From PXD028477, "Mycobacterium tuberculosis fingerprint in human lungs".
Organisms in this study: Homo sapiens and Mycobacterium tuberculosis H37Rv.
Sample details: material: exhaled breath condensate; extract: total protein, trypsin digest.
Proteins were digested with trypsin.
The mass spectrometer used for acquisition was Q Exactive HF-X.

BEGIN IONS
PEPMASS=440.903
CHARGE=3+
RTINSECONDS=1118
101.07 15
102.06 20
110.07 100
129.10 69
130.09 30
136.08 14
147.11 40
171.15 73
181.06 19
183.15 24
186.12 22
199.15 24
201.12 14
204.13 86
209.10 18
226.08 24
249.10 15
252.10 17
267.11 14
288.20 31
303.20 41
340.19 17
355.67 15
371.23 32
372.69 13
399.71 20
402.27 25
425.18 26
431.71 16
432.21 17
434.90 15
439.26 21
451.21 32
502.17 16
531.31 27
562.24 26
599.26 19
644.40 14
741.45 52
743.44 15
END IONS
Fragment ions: 147.11 is y1 +K, 204.13 is y2 +G, 303.20 is y3 +V, 402.27 is y4 +V, 531.31 is y5 +E, 644.40 is y6 +I, 741.45 is y7 +P, 371.23 is y7^2, 129.10 is y1-H2O, 130.09 is y1-NH3, 186.12 is y2-H2O, 226.08 is b2-NH3, 425.18 is b4-H2O, 562.24 is b5-H2O, 451.21 is b8-H2O^2, 101.07 is a1, 434.90 is precursor-H2O^3, 171.15 is internal VV-CO, 199.15 is internal VV, 249.10 is internal EH-H2O, 267.11 is internal EH, 340.19 is internal PIE, 439.26 is internal PIEV, 102.06 is Imm-E, 110.07 is Imm-H
Leading candidate: QNAEHPIEVVGK
Match probability: 99%
Mods: none
Calculated mass: 1319.6834 Da
Share of listed intensity explained: 76%
Bond coverage: 7 of 11
Species: Mycobacterium tuberculosis
Precursor neutral mass: 1319.687 Da